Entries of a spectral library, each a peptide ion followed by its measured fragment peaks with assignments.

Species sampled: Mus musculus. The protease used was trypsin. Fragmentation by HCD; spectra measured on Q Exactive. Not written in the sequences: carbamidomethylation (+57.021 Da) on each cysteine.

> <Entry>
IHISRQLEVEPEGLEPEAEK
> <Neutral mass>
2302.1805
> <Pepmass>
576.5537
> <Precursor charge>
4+
| Peak m/z | INTENSITY | Ion |
| :-: | :-: | :-: |
| 166.06 | 8 |  |
| 171.11 | 7 | int GL |
| 173.13 | 5 | int IS-CO |
| 187.07 | 5 | int EG |
| 187.14 | 5 |  |
| 199.11 | 11 | int EP-CO |
| 201.12 | 22 | int IS |
| 209.09 | 9 | int EP-H2O |
| 215.14 | 5 | int LE-CO |
| 223.16 | 4 | a2 |
| 227.10 | 29 | int EP |
| 229.12 | 7 | int EV |
| 233.10 | 4 |  |
| 233.13 | 6 |  |
| 234.12 | 7 |  |
| 243.13 | 5 | int LE |
| 251.15 | 28 | b2 |
| 258.14 | 5 | y2-H2O |
| 276.16 | 5 | y2 |
| 284.12 | 40 | int PEG |
| 287.15 | 21 | y5++ |
| 298.14 | 9 | int PEA |
| 338.13 | 10 |  |
| 347.19 | 20 | y3 |
| 364.23 | 8 | b3 |
| 372.72 | 5 |  |
| 427.18 | 11 | int EPEA |
| 458.23 | 4 | y4-H2O |
| 476.24 | 9 | y4 |
| 489.28 | 28 | b8++ |
| 494.26 | 11 |  |
| 538.82 | 29 | b9++ |
| 546.79 | 7 |  |
| 549.77 | 5 | y10++ |
| 573.29 | 100 | y5 |
| 589.34 | 6 |  |
| 594.33 | 6 | b10-H2O++ |
| 603.34 | 59 | b10++ |
| 622.87 | 11 |  |
| 648.32 | 5 |  |
| 651.86 | 7 | b11++ |
| 684.32 | 22 | y6-H2O |
| 696.70 | 9 |  |
| 702.33 | 25 | y6 |
| 707.93 | 5 |  |
| 716.38 | 5 | b12++ |
| 735.89 | 6 | b13-H2O++ |
| 744.43 | 4 |  |
| 744.90 | 24 | b13++ |
| 782.44 | 5 |  |
| 795.39 | 11 |  |
| 815.41 | 6 | y7 |
| 841.32 | 5 |  |
| 842.45 | 5 |  |
| 848.52 | 6 | b7 |
| 853.49 | 5 |  |
| 872.44 | 22 | y8 |
| 894.45 | 6 |  |
| 928.51 | 5 |  |
| 955.52 | 12 |  |
| 977.55 | 15 | b8 |
| 1076.62 | 18 | b9 |
| 1205.67 | 50 | b10 |
| 1238.64 | 6 |  |
Confidence: firm, 99%

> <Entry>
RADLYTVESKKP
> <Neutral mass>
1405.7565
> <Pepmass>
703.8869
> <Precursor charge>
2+
| Peak m/z | INTENSITY | Ion |
| :-: | :-: | :-: |
| 102.06 | 1 | Imm-E |
| 110.83 | 1 |  |
| 129.10 | 59 |  |
| 129.71 | 1 |  |
| 144.19 | 1 |  |
| 147.11 | 2 |  |
| 159.23 | 1 |  |
| 185.09 | 1 |  |
| 198.12 | 2 | int SK-H2O |
| 210.03 | 2 |  |
| 211.01 | 1 |  |
| 216.13 | 16 | int SK |
| 226.08 | 1 |  |
| 244.09 | 1 |  |
| 244.17 | 15 | y2 |
| 257.20 | 4 | int KK |
| 268.34 | 1 |  |
| 309.16 | 1 |  |
| 327.17 | 2 | int ESK-H2O |
| 343.17 | 6 | b3 |
| 344.23 | 5 | int SKK |
| 345.18 | 1 | int ESK |
| 497.60 | 1 |  |
| 518.77 | 1 |  |
| 573.30 | 2 | b10-H2O++ |
| 593.48 | 1 |  |
| 619.33 | 1 | b5 |
| 637.35 | 2 | b11-H2O++ |
| 637.85 | 5 | b11-NH3++ |
| 646.36 | 100 | b11++ |
| 646.75 | 2 |  |
| 655.36 | 7 |  |
| 688.54 | 1 |  |
| 693.83 | 2 |  |
| 694.34 | 2 |  |
| 694.88 | 5 | precursor-H2O++ |
| 695.38 | 5 | precursor-NH3++ |
| 720.37 | 4 | b6 |
| 791.44 | 1 | a7 |
| 819.43 | 7 | b7 |
| 948.48 | 20 | b8 |
| 1017.49 | 2 | b9-H2O |
| 1035.51 | 17 | b9 |
| 1052.53 | 1 |  |
| 1163.61 | 25 | b10 |
Confidence: firm, 99%

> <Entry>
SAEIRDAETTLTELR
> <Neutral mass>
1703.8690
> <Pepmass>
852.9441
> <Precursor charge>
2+
| Peak m/z | INTENSITY | Ion |
| :-: | :-: | :-: |
| 120.08 | 16 |  |
| 129.10 | 37 |  |
| 130.09 | 6 |  |
| 147.11 | 13 |  |
| 157.10 | 3 |  |
| 175.09 | 6 |  |
| 175.12 | 24 | y1 |
| 204.13 | 18 |  |
| 288.20 | 46 | y2 |
| 298.12 | 4 |  |
| 306.16 | 13 |  |
| 316.13 | 7 |  |
| 334.16 | 50 |  |
| 373.19 | 4 |  |
| 390.21 | 100 |  |
| 437.28 | 4 |  |
| 463.20 | 58 |  |
| 501.25 | 24 |  |
| 519.25 | 38 |  |
| 557.30 | 4 | b5 |
| 575.32 | 4 |  |
| 633.34 | 4 |  |
| 644.82 | 4 | b12++ |
| 649.28 | 11 |  |
| 672.33 | 5 | b6 |
| 696.35 | 6 |  |
| 705.34 | 5 |  |
| 706.30 | 15 |  |
| 709.27 | 4 |  |
| 709.39 | 71 | y12++ |
| 718.35 | 7 |  |
| 816.90 | 5 |  |
| 830.93 | 24 |  |
| 832.44 | 5 |  |
| 833.47 | 13 | y7 |
| 834.41 | 4 |  |
| 835.40 | 4 |  |
| 837.94 | 4 |  |
| 843.94 | 24 | precursor-H2O++ |
| 872.42 | 4 | b8 |
| 874.93 | 6 |  |
| 962.51 | 3 | y8 |
| 973.42 | 5 |  |
| 988.49 | 4 |  |
| 1017.57 | 17 |  |
| 1033.55 | 13 | y9 |
| 1034.57 | 4 |  |
| 1108.47 | 3 |  |
| 1111.98 | 4 |  |
| 1130.55 | 5 | y10-H2O |
| 1131.58 | 4 |  |
| 1148.56 | 12 | y10 |
| 1149.60 | 5 |  |
| 1157.02 | 5 |  |
| 1168.13 | 3 |  |
| 1187.59 | 4 | b11 |
| 1200.03 | 12 |  |
| 1201.07 | 5 |  |
| 1218.63 | 4 |  |
| 1381.69 | 4 |  |
| 1389.69 | 4 | a13 |
| 1417.69 | 32 | b13 |
| 1530.78 | 5 | b14 |
| 1548.80 | 4 |  |
Confidence: firm, 99%

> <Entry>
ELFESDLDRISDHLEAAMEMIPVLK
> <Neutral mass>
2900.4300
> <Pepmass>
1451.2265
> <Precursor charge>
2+
| Peak m/z | INTENSITY | Ion |
| :-: | :-: | :-: |
| 260.20 | 13 | y2 |
| 310.21 | 7 | int IPV |
| 456.32 | 100 | y4 |
| 569.40 | 9 | y5 |
| 700.45 | 7 | y6 |
| 829.50 | 4 | y7 |
| 900.43 | 3 | b15++ |
| 935.94 | 9 | b16++ |
| 949.42 | 3 | b8 |
| 960.53 | 5 | y8 |
| 971.47 | 14 | b17++ |
| 977.02 | 11 | y17++ |
| 1026.48 | 7 |  |
| 1031.57 | 4 | y9 |
| 1036.99 | 9 | b18++ |
| 1087.51 | 3 | b9-H2O |
| 1091.07 | 12 | y19++ |
| 1092.50 | 8 | b19-H2O++ |
| 1101.51 | 42 | b19++ |
| 1117.26 | 4 |  |
| 1117.59 | 8 |  |
| 1117.92 | 3 |  |
| 1153.03 | 4 |  |
| 1158.05 | 6 |  |
| 1158.30 | 3 |  |
| 1159.00 | 6 |  |
| 1167.03 | 51 | b20++ |
| 1192.11 | 6 | y21++ |
| 1209.57 | 8 |  |
| 1214.57 | 8 | b21-H2O++ |
| 1218.61 | 3 | b10 |
| 1223.57 | 42 | b21++ |
| 1225.03 | 4 |  |
| 1231.65 | 4 | y11 |
| 1272.09 | 3 | b22++ |
| 1305.63 | 3 | b11 |
| 1313.14 | 4 |  |
| 1321.64 | 16 | b23++ |
| 1378.18 | 13 | b24++ |
| 1387.19 | 6 |  |
| 1402.66 | 6 | b12-H2O |
| 1420.66 | 47 | b12 |
| 1433.72 | 5 |  |
| 1442.22 | 59 | precursor-H2O++ |
| 1481.79 | 31 | y13 |
| 1557.71 | 4 | b13 |
| 1670.83 | 5 | b14 |
| 1671.81 | 3 |  |
| 1680.90 | 4 |  |
| 1683.87 | 4 | y15 |
| 1799.84 | 9 | b15 |
| 1870.90 | 5 | b16 |
| 1941.95 | 5 | b17 |
| 1942.91 | 3 |  |
| 1953.04 | 3 | y17 |
| 2072.96 | 4 | b18 |
| 2202.02 | 6 | b19 |
| 2333.05 | 7 | b20 |
| 2418.16 | 9 |  |
| 2419.11 | 6 |  |
| 2428.15 | 7 | b21-H2O |
| 2429.12 | 6 | b21-NH3 |
| 2430.09 | 4 |  |
| 2446.14 | 41 | b21 |
Confidence: firm, 99%

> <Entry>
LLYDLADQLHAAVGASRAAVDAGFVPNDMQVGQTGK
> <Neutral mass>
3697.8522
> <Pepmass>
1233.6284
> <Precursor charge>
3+
| Peak m/z | INTENSITY | Ion |
| :-: | :-: | :-: |
| 305.18 | 14 | y3 |
| 490.26 | 28 | y5 |
| 505.27 | 14 | b4 |
| 589.33 | 12 | y6 |
| 590.35 | 7 | a5 |
| 618.36 | 7 | b5 |
| 689.39 | 7 | b6 |
| 804.42 | 10 | b7 |
| 848.43 | 25 | y8 |
| 932.47 | 9 | b8 |
| 969.01 | 9 | b19++ |
| 1011.52 | 4 |  |
| 1018.55 | 11 | b20++ |
| 1028.51 | 7 | b9-NH3 |
| 1045.55 | 14 | b9 |
| 1065.53 | 11 | y21-H2O++ |
| 1076.06 | 40 | b21++ |
| 1077.55 | 6 |  |
| 1102.57 | 4 | b22-H2O++ |
| 1103.89 | 8 | y33+++ |
| 1111.58 | 13 | b22++ |
| 1138.57 | 29 | y23++ |
| 1157.54 | 4 | y11-NH3 |
| 1158.24 | 14 | y34+++ |
| 1159.25 | 15 |  |
| 1174.55 | 100 | y11 |
| 1182.63 | 18 | b10 |
| 1188.09 | 9 | y24++ |
| 1196.61 | 8 |  |
| 1200.14 | 4 |  |
| 1200.63 | 8 |  |
| 1213.64 | 28 | b24++ |
| 1223.61 | 18 | y25++ |
| 1227.63 | 11 | precursor-H2O+++ |
| 1227.96 | 28 | precursor-NH3+++ |
| 1229.25 | 4 |  |
| 1253.66 | 18 | b11 |
| 1259.15 | 22 | y26++ |
| 1263.18 | 62 | b25++ |
| 1273.63 | 16 | y12 |
| 1324.69 | 12 | b12 |
| 1327.67 | 39 | y27++ |
| 1384.20 | 14 | y28++ |
| 1385.67 | 4 |  |
| 1420.69 | 6 | y13 |
| 1423.76 | 17 | b13 |
| 1426.22 | 14 | b28++ |
| 1439.71 | 6 | y29-NH3++ |
| 1440.75 | 4 |  |
| 1448.24 | 13 | y29++ |
| 1477.72 | 14 | y14 |
| 1480.77 | 8 | b14 |
| 1505.75 | 20 | y30++ |
| 1506.73 | 14 |  |
| 1541.31 | 18 |  |
| 1541.77 | 27 |  |
| 1548.75 | 26 | y15 |
| 1556.28 | 11 |  |
| 1556.76 | 6 |  |
| 1597.81 | 8 | y32++ |
| 1605.31 | 7 | b31++ |
| 1655.82 | 9 |  |
| 1663.77 | 9 | y16 |
| 1736.86 | 7 | y34++ |
Confidence: firm, 99%

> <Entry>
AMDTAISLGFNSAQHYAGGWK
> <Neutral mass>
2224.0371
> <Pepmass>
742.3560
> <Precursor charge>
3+
| Peak m/z | INTENSITY | Ion |
| :-: | :-: | :-: |
| 155.08 | 8 | int TA-H2O |
| 159.09 | 14 | Imm-W |
| 171.11 | 14 | int LG |
| 173.09 | 10 | int TA |
| 173.13 | 20 | int IS-CO |
| 175.09 | 61 | a2 |
| 175.12 | 17 |  |
| 199.07 | 15 | int DT-H2O |
| 201.12 | 20 | int IS |
| 203.09 | 30 | b2 |
| 217.08 | 19 | int DT |
| 247.08 | 12 | int MD |
| 254.15 | 10 |  |
| 258.15 | 10 | int SLG |
| 270.11 | 41 | int DTA-H2O |
| 288.12 | 27 | int DTA |
| 300.16 | 16 |  |
| 318.11 | 32 | b3 |
| 330.11 | 9 |  |
| 341.15 | 16 |  |
| 359.16 | 22 |  |
| 387.27 | 9 |  |
| 390.21 | 9 | y3 |
| 401.15 | 19 | b4-H2O |
| 401.20 | 8 | int DTAI |
| 419.16 | 20 | b4 |
| 447.23 | 25 | y4 |
| 470.22 | 11 |  |
| 472.19 | 12 | b5-H2O |
| 490.20 | 26 | b5 |
| 518.27 | 30 | y5 |
| 609.79 | 17 | y11++ |
| 666.30 | 13 |  |
| 681.34 | 31 | y6 |
| 683.32 | 18 | y12++ |
| 711.83 | 76 | y13++ |
| 768.37 | 43 | y14++ |
| 786.41 | 14 |  |
| 803.38 | 27 |  |
| 811.89 | 100 | y15++ |
| 815.49 | 14 |  |
| 818.40 | 36 | y7 |
| 860.43 | 10 | b9 |
| 868.43 | 60 | y16++ |
| 891.12 | 10 |  |
| 903.95 | 34 | y17++ |
| 906.34 | 9 |  |
| 917.44 | 9 |  |
| 929.42 | 9 | y8-NH3 |
| 946.46 | 26 | y8 |
| 954.47 | 14 | y18++ |
| 962.54 | 9 |  |
| 1011.99 | 30 | y19++ |
| 1017.50 | 23 | y9 |
| 1019.58 | 25 |  |
| 1020.58 | 32 |  |
| 1104.53 | 30 | y10 |
| 1105.52 | 20 |  |
| 1183.64 | 16 |  |
| 1218.56 | 28 | y11 |
| 1365.63 | 11 | y12 |
| 1422.66 | 46 | y13 |
| 1536.76 | 8 |  |
| 1622.78 | 19 | y15 |
Confidence: firm, 99%